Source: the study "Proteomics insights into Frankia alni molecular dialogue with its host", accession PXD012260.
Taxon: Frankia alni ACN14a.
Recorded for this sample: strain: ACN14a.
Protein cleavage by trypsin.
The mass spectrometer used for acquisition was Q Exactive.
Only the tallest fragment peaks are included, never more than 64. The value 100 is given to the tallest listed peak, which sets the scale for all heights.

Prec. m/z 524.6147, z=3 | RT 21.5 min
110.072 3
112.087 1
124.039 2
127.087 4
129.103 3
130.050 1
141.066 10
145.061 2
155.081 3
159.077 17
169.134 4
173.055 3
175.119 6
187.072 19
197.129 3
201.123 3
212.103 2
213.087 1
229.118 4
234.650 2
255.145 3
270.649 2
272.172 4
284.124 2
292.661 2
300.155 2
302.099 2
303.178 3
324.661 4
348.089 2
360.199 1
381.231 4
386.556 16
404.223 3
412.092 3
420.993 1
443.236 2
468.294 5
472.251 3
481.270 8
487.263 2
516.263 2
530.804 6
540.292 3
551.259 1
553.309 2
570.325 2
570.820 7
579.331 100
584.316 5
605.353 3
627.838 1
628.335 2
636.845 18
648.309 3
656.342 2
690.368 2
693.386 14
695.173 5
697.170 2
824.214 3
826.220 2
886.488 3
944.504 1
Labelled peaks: 175.12 y1 +R | 272.17 y2 +P | 468.29 y4 +PV | 234.65 y4²⁺ | 605.35 y5 +H | 303.18 y5²⁺ | 381.23 y6²⁺ +R | 481.27 y8²⁺ +AE | 530.80 y9²⁺ +V | 579.33 y10²⁺ +P | 636.85 y11²⁺ +D | 693.39 y12²⁺ +I | 187.07 b2 +GE | 300.16 b3 +I | 255.15 y2-NH3 | 944.50 y8-NH3 | 570.33 y10-H2O²⁺ | 570.82 y10-NH3²⁺ | 627.84 y11-H2O²⁺ | 628.34 y11-NH3²⁺ | 159.08 a2 | 169.13 PV-CO internal | 197.13 PV internal | 201.12 ID-CO internal | 213.09 DP internal | 229.12 ID internal | 553.31 PVAER internal | 690.37 PVAERH internal | 110.07 Imm-H | 112.09 Imm-R-NH3
Top hit: GEIDPVAERHPVPR (prob. 0.99)
Theoretical neutral mass: 1570.8216 Da; Precursor error: +0.4 ppm; Share of listed intensity explained: 71%; Order not fixed by the main ion series: G1-E2, A7-E8, P11-V12